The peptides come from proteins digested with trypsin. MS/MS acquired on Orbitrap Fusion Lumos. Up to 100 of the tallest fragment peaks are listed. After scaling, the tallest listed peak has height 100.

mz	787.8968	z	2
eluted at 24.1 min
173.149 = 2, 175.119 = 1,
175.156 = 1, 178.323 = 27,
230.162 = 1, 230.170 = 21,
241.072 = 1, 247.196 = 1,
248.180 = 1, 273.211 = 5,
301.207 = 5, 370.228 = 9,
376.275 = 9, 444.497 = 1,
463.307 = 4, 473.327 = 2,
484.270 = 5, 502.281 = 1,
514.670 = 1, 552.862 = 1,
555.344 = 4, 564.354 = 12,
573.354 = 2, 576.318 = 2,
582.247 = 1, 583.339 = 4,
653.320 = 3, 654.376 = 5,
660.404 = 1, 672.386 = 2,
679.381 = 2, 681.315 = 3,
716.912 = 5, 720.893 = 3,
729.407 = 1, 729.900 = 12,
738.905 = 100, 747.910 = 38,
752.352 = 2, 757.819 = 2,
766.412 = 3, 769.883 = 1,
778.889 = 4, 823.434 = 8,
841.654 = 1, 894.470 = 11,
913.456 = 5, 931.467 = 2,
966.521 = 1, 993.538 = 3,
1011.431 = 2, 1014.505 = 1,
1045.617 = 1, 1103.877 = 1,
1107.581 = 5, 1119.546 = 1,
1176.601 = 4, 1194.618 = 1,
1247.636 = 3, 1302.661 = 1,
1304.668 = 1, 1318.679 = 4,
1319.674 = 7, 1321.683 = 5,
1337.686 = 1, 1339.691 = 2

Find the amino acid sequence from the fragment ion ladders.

Converting the precursor at m/z 787.8968 (2+) to neutral mass gives 1573.779 Da.

With water plus a proton (19.018) as the starting point, the y ladder from the C-terminus reads:
y1 376.275: +357.257 = K(+229.16)
y2 463.307: +87.032 = S
y3 564.354: +101.047 = T
y4 679.381: +115.027 = D
y5 766.412: +87.031 = S
y6 823.434: +57.022 = G
y7 894.470: +71.036 = A
y8 993.538: +99.068 = V
y9 1107.581: +114.043 = N
From the final y ion to the whole peptide (MH+): 467.21 = an unread stretch

Stepping through the b ions from the N-terminus, beginning from a proton (1.007):
b1 301.207: +300.200 = A with the terminal +229.16
b? 582.247: +281.040 = an unread stretch
b? 681.315: +99.068 = V
b? 752.352: +71.037 = A
b? 1011.431: +259.079 = an unread stretch
MH+ minus water minus the last b ion: 545.34 = an unread stretch

From b 301.207, y 1107.581 and the neutral mass: 167.01 = S(+79.97)

[TMT6plex]-AS[Phospho]NVAGSDTSK[TMT6plex], calculated mass 1573.775 Da, is the peptide that was matched.

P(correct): 0.99
Fragment ions: 738.905 [precursor-H3PO4++]; 230.170 [tag ion]; 564.354 [y3+]; 894.470 [y7+]; 370.228 [b2-H3PO4+]; 376.275 [y1+]; 823.434 [y6+]; 654.376 [b5-H3PO4+]; 1107.581 [y9+]; 273.211 [a1+]; 301.207 [b1+]; 913.456 [b8-H3PO4+]; 484.270 [b3-H3PO4+]; 583.339 [b4-H3PO4+]; 778.889 [precursor-H2O++]; 463.307 [y2+]; 1176.601 [y10-H3PO4+]; 653.320 [a4+]; 993.538 [y8+]; 766.412 [y5+]; 681.315 [b4+]; 1011.431 [b8+]; 752.352 [b5+]; 679.381 [y4+]; 582.247 [b3+]; 1014.505 [b9-H3PO4+]